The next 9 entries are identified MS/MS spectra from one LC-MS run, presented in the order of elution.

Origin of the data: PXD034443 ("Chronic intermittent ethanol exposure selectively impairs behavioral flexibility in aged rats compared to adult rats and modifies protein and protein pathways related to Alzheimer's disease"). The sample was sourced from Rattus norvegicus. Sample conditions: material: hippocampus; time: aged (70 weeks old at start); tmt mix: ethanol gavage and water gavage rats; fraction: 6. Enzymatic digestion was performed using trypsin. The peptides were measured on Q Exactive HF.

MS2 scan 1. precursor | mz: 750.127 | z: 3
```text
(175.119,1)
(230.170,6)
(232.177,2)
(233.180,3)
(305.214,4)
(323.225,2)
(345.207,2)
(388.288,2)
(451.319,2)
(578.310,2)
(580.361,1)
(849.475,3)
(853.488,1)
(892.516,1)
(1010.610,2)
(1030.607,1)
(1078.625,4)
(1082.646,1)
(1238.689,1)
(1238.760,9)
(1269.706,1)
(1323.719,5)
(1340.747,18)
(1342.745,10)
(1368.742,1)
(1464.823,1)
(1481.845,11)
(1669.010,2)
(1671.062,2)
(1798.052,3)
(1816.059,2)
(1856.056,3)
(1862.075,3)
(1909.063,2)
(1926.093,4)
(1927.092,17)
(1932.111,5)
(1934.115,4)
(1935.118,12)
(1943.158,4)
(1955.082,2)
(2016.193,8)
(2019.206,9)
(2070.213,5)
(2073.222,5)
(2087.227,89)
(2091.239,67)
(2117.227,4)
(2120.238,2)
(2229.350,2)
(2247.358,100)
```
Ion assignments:
451.319 → y1+
580.361 → y2+
1238.760 → y5+
1671.062 → y6+
578.310 → b3+
1010.610 → b4+
1669.010 → b7+
1798.052 → b8+
305.214 → tag ion
Suggested sequence: [+304.2071]-GSEK[+304.2071]PK[+304.2071]EEK[+304.2071]
Chance of being right: 90%
Mods: a TMTpro tag on the N-terminus, a TMTpro tag on K4, a TMTpro tag on K6 and a TMTpro tag on K9 | Intensity explained: 6% | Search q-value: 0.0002 | Observed mass: 2247.359 Da

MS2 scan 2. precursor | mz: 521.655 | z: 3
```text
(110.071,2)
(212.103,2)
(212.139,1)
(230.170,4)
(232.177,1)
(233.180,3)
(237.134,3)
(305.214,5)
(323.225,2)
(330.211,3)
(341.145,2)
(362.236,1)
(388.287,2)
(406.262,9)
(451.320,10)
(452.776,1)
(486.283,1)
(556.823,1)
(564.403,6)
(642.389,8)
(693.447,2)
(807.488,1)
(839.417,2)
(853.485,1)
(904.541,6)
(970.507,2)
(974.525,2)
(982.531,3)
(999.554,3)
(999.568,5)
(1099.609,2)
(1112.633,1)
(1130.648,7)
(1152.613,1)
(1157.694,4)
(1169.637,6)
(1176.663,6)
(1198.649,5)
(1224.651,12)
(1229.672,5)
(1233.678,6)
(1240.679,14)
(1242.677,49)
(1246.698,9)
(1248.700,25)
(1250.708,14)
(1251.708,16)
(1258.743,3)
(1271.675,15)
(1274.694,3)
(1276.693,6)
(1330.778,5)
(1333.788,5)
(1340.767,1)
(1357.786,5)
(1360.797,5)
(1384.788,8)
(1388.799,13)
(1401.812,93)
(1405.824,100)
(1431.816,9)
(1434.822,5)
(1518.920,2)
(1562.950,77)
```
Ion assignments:
451.320 → y1+
564.403 → y2+
693.447 → y3+
807.488 → y4+
904.541 → y5+
452.776 → y5++
1157.694 → y7+
406.262 → b1+
330.211 → b3++
999.554 → b6+
1112.633 → b7+
556.823 → b7++
642.389 → b3-NH3+
853.485 → b5-NH3+
982.531 → b6-NH3+
1562.950 → prec+
305.214 → tag ion
Suggested sequence: [+304.2071]-TPRPNELK[+304.2071]
Chance of being right: 90%
Mods: a TMTpro tag on the N-terminus and a TMTpro tag on K8 | Intensity explained: 22% | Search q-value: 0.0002 | Observed mass: 1561.943 Da

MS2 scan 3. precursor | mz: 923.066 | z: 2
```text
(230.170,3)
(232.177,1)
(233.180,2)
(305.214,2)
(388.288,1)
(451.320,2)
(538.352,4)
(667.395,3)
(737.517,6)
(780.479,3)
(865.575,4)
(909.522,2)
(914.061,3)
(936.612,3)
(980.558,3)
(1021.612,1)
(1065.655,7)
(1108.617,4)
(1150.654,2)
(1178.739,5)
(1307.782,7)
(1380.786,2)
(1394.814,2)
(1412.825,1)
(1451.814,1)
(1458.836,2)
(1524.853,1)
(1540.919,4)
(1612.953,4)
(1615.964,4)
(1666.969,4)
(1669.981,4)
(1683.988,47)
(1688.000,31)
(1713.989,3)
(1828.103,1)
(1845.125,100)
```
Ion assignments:
451.320 → y1+
538.352 → y2+
667.395 → y3+
780.479 → y4+
909.522 → y5+
980.558 → y6+
1108.617 → y7+
737.517 → b1+
865.575 → b2+
936.612 → b3+
1065.655 → b4+
1178.739 → b5+
1307.782 → b6+
1394.814 → b7+
914.061 → prec-H2O++
1845.125 → prec+
305.214 → tag ion
Suggested sequence: [+304.2071]-K[+304.2071]QAEIESK[+304.2071]
Chance of being right: 99%
Mods: a TMTpro tag on the N-terminus, a TMTpro tag on K1 and a TMTpro tag on K8 | Intensity explained: 57% | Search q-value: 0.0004 | Observed mass: 1844.117 Da

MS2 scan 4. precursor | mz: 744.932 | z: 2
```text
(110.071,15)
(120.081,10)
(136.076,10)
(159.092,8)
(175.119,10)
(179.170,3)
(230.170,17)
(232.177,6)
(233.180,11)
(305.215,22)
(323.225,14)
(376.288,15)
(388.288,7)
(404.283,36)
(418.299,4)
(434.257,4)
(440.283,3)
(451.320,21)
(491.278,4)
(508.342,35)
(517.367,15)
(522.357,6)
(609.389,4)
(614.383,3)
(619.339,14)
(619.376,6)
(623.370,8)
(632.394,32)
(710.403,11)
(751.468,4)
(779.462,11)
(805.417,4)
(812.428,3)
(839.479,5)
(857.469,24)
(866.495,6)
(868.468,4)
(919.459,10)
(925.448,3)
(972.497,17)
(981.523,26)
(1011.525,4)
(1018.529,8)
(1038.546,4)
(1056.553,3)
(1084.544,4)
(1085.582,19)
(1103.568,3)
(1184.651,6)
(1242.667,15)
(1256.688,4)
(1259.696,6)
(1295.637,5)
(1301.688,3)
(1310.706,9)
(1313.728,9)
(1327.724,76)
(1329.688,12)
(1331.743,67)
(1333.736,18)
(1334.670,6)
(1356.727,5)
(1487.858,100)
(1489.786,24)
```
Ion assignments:
451.320 → y1+
508.342 → y2+
623.370 → y3+
710.403 → y4+
857.469 → y5+
972.497 → y6+
1085.582 → y7+
404.283 → b1+
517.367 → b2+
632.394 → b3+
779.462 → b4+
866.495 → b5+
981.523 → b6+
1038.546 → b7+
614.383 → b3-H2O+
376.288 → a1+
751.468 → a4+
120.081 → imm(F)
305.215 → tag ion
Suggested sequence: [+304.2071]-VIDFSDGK[+304.2071]
Chance of being right: 99%
Mods: a TMTpro tag on the N-terminus and a TMTpro tag on K8 | Intensity explained: 36% | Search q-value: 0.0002 | Observed mass: 1487.849 Da

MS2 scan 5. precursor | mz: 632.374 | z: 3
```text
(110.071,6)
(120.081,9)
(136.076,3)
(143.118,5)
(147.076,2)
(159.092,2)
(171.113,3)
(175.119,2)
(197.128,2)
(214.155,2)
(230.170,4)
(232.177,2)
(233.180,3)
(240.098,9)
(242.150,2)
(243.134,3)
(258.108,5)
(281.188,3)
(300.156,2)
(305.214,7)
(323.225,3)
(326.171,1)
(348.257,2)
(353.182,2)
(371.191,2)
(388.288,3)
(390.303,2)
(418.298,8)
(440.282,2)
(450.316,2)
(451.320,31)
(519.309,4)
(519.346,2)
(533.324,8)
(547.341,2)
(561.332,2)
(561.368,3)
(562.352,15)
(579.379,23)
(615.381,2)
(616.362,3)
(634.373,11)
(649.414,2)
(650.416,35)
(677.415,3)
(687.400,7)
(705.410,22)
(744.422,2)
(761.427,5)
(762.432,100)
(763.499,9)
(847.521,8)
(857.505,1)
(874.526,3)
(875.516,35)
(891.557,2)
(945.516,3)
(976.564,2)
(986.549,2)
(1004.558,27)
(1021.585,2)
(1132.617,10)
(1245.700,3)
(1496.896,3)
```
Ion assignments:
451.320 → y1+
579.379 → y2+
650.416 → y3+
763.499 → y4+
891.557 → y5+
418.298 → b1+
533.324 → b2+
634.373 → b3+
705.410 → b4+
762.432 → b5+
875.516 → b6+
1004.558 → b7+
1132.617 → b8+
1245.700 → b9+
561.368 → y2-H2O+
562.352 → y2-NH3+
874.526 → y5-NH3+
616.362 → b3-H2O+
687.400 → b4-H2O+
744.422 → b5-H2O+
857.505 → b6-H2O+
986.549 → b7-H2O+
390.303 → a1+
677.415 → a4+
847.521 → a6+
976.564 → a7+
143.118 → int(GL-CO)
171.113 → int(GL)
214.155 → int(QL-CO)
240.098 → int(EQ-H2O)
242.150 → int(QL)
243.134 → int(LE)
258.108 → int(EQ)
300.156 → int(GLE)
353.182 → int(LEQ-H2O)
371.191 → int(LEQ)
305.214 → tag ion
Suggested sequence: [+304.2071]-LDTAGLEQLAQK[+304.2071]
Chance of being right: 99%
Mods: a TMTpro tag on the N-terminus and a TMTpro tag on K12 | Intensity explained: 84% | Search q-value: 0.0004 | Observed mass: 1894.100 Da

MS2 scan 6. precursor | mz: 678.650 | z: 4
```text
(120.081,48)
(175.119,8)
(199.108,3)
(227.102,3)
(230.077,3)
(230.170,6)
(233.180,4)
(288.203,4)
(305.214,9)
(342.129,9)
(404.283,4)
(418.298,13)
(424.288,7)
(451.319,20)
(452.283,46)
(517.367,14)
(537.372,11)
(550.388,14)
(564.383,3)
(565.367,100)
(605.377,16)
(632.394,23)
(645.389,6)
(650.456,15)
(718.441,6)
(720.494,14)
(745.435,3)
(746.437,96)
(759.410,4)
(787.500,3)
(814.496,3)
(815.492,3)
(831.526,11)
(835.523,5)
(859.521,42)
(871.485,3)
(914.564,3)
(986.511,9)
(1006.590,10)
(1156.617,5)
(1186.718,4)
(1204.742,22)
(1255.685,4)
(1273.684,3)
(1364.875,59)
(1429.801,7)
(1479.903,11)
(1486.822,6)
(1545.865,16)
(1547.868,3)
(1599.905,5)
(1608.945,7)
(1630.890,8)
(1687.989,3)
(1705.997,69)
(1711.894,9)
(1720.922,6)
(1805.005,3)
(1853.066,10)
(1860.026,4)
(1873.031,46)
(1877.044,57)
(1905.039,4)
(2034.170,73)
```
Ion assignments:
451.319 → y1+
550.388 → y2+
720.494 → y4+
835.523 → y5+
1364.875 → y7+
1479.903 → y8+
1608.945 → y9+
1705.997 → y10+
1853.066 → y11+
418.298 → b1+
517.367 → b2+
632.394 → b3+
746.437 → b4+
859.521 → b5+
1006.590 → b6+
1687.989 → y10-H2O+
1860.026 → b11-NH3+
718.441 → a4+
831.526 → a5+
199.108 → int(PE-CO)
227.102 → int(PE)
230.077 → int(DN)
342.129 → int(PED)
645.389 → int(DPK[+304.2071])
815.492 → int(PK[+304.2071]DGL)
871.485 → int(PEDPK[+304.2071])
914.564 → int(PK[+304.2071]DGLV)
986.511 → int(PEDPK[+304.2071]D)
120.081 → imm(F)
305.214 → tag ion
Suggested sequence: [+304.2071]-LVDNIFPEDPK[+304.2071]DGLVK[+304.2071]
Chance of being right: 99%
Mods: a TMTpro tag on the N-terminus, a TMTpro tag on K11 and a TMTpro tag on K16 | Intensity explained: 51% | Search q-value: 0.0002 | Observed mass: 2710.571 Da

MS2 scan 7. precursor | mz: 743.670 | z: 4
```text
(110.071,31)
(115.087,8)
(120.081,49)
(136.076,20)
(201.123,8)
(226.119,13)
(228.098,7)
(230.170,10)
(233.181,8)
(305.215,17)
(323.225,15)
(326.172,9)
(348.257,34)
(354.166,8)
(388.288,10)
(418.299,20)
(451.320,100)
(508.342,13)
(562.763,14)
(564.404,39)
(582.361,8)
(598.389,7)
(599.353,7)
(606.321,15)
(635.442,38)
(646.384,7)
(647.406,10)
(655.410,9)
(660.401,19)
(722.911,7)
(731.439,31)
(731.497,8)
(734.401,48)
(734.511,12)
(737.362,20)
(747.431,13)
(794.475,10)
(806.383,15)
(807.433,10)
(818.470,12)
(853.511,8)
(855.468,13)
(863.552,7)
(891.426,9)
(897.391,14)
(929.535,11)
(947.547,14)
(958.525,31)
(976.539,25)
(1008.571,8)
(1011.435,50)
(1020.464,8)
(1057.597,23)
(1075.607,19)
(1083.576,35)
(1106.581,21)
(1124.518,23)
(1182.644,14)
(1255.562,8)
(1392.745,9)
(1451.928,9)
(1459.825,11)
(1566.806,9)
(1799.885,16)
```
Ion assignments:
451.320 → y1+
564.404 → y2+
635.442 → y3+
734.511 → y4+
863.552 → y5+
418.299 → b1+
660.401 → b4+
731.439 → b5+
818.470 → b6+
976.539 → b8+
1075.607 → b9+
958.525 → b8-H2O+
1057.597 → b9-H2O+
1392.745 → b12-H2O+
136.076 → imm(Y)
305.215 → tag ion
Suggested sequence: [+304.2071]-IGQGASGTVYTALDIATGQEVAIK[+304.2071]
Chance of being right: 90%
Mods: a TMTpro tag on the N-terminus and a TMTpro tag on K24 | Intensity explained: 37% | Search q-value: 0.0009 | Observed mass: 2970.651 Da

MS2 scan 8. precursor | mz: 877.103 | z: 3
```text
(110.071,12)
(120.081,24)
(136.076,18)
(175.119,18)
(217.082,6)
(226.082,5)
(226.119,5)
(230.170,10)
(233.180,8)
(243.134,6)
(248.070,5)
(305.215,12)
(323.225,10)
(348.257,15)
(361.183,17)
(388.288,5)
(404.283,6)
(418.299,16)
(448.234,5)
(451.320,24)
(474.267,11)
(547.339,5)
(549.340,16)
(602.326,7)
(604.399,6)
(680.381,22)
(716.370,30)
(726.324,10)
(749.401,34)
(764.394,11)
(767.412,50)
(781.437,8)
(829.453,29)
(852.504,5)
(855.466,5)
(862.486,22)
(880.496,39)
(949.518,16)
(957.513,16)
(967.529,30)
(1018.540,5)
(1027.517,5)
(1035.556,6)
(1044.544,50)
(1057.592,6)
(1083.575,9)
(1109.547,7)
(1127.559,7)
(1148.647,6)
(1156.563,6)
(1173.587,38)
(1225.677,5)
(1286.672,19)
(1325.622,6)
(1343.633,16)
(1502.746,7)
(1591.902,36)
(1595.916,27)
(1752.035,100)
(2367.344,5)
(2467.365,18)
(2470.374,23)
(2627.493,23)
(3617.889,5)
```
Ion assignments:
175.119 → y1+
361.183 → y3+
474.267 → y4+
602.326 → y5+
716.370 → y6+
829.453 → y7+
957.513 → y8+
1044.544 → y9+
1173.587 → y10+
1286.672 → y11+
1502.746 → y13+
418.299 → b1+
549.340 → b2+
680.381 → b3+
767.412 → b4+
880.496 → b5+
967.529 → b6+
1127.559 → b7+
1343.633 → b9+
1027.517 → y9-NH3+
1156.563 → y10-NH3+
749.401 → b4-H2O+
862.486 → b5-H2O+
949.518 → b6-H2O+
1109.547 → b7-H2O+
1325.622 → b9-H2O+
852.504 → a5+
217.082 → int(SE)
243.134 → int(EL)
248.070 → int(SC[+57.0215])
305.215 → tag ion
Suggested sequence: [+304.2071]-LMMSISC[+57.0215]SELESQLNQLGER
Chance of being right: 99%
Mods: a TMTpro tag on the N-terminus and carbamidomethylation on C7 | Intensity explained: 55% | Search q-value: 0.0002 | Observed mass: 2628.287 Da

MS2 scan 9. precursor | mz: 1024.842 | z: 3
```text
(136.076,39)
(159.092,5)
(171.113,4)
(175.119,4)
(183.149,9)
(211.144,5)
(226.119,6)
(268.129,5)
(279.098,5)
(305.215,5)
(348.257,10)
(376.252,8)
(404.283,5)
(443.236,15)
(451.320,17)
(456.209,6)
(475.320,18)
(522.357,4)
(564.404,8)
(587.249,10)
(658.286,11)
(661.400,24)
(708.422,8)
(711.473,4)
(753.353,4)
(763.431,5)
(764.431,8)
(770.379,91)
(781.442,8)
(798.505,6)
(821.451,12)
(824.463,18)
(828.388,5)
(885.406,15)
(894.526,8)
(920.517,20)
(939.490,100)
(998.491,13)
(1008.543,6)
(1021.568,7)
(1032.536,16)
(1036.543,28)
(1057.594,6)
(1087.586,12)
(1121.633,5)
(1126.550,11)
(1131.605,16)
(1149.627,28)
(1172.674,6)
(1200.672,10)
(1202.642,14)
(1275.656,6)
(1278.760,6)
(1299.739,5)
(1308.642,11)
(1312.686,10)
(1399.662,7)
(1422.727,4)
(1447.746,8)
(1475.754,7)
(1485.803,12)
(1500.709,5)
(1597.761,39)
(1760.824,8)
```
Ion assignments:
175.119 → y1+
443.236 → y4+
770.379 → y7+
885.406 → y8+
998.491 → y9+
1126.550 → y10+
1399.662 → y12+
1500.709 → y13+
1597.761 → y14+
1760.824 → y15+
376.252 → b1+
475.320 → b2+
661.400 → b3+
824.463 → b4+
939.490 → b5+
1036.543 → b6+
1149.627 → b7+
1312.686 → b8+
1475.754 → b9+
753.353 → y7-NH3+
348.257 → a1+
1008.543 → a6+
1121.633 → a7+
183.149 → int(PI-CO)
211.144 → int(PI)
279.098 → int(YD)
136.076 → imm(Y)
159.092 → imm(W)
305.215 → tag ion
Suggested sequence: [+304.2071]-AVWYDPIYYPTSWQLDPTEGPNR
Chance of being right: 99%
Mods: a TMTpro tag on the N-terminus | Intensity explained: 65% | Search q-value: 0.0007 | Observed mass: 3071.504 Da